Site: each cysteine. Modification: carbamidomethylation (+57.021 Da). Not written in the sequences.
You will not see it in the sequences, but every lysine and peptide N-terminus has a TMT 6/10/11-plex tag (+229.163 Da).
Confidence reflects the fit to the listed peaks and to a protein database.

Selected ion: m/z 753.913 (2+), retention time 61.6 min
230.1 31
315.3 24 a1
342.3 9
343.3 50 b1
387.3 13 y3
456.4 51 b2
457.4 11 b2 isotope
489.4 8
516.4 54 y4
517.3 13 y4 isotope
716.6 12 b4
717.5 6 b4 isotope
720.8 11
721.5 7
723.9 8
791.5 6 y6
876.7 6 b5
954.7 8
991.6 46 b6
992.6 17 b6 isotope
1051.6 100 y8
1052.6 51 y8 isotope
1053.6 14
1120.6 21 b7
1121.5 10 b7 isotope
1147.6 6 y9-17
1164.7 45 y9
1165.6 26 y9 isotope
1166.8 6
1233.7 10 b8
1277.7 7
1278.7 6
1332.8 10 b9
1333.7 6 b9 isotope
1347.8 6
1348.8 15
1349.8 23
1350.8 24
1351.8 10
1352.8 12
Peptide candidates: {"ILPYCDEIVR": 0.99}
Modified residues: only the fixed ones | Elemental formula: C65[13C]4H112N15[15N]O19S | Monoisotopic mass: 1505.8115 Da | Explained intensity: 74% | Bond coverage: 8 of 9 | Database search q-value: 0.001 | Neutral mass: 1505.811 Da

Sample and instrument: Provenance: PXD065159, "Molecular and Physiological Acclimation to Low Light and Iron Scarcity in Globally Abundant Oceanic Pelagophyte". The biological source of the sample is Pelagomonas calceolata. Sample details: strain: CCMP1756; material: cells; medium: Aquil synthetic seawater; mixed conditions: iron replete, deplete and resupply at high and low light, day and night, plus pooled reference; fraction: 10. Proteins were digested with trypsin. Setup: LTQ Orbitrap Velos, CID. Fragments were measured at unit resolution, so match them within 0.5 m/z.